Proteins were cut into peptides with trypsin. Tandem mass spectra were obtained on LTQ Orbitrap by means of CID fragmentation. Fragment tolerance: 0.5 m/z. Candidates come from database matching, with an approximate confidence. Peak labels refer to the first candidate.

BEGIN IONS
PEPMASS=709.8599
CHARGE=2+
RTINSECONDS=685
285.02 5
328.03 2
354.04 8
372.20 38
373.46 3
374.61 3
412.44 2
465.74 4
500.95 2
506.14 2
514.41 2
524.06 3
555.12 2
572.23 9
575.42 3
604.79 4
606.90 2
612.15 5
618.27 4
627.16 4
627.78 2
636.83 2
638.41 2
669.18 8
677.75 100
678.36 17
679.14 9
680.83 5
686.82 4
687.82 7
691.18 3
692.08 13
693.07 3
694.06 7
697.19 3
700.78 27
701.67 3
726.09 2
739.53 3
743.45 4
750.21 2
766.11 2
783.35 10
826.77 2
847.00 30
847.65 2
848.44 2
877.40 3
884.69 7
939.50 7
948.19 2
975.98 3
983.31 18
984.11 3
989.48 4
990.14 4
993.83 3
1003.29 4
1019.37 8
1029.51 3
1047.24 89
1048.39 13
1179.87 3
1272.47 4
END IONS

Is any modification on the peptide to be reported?
Yes, the peptide has oxidation on M5.

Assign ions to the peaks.
372.20 -> y4, 572.23 -> y6 +TV, 618.27 -> b5, 847.00 -> b7 +ND, 1047.24 -> b9 +TV, 1272.47 -> b12 +PGA, 354.04 -> y4-H2O, 555.12 -> y6-NH3, 669.18 -> y7-H2O, 783.35 -> y8-H2O, 1029.51 -> b9-H2O, 1019.37 -> a9, 700.78 -> p-H2O^2, 1048.39 -> b9 13C

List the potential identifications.
SLNRM(ox)NDTVPGAK
Match probability: 0.99

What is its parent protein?
Phosphate ABC transporter ATP-binding protein (PhoT family) (C8U37_106145, A0A2T5IMF4), residues 66 to 78.

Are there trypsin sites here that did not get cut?
The missed-cleavage count is 1, with no cut after R4.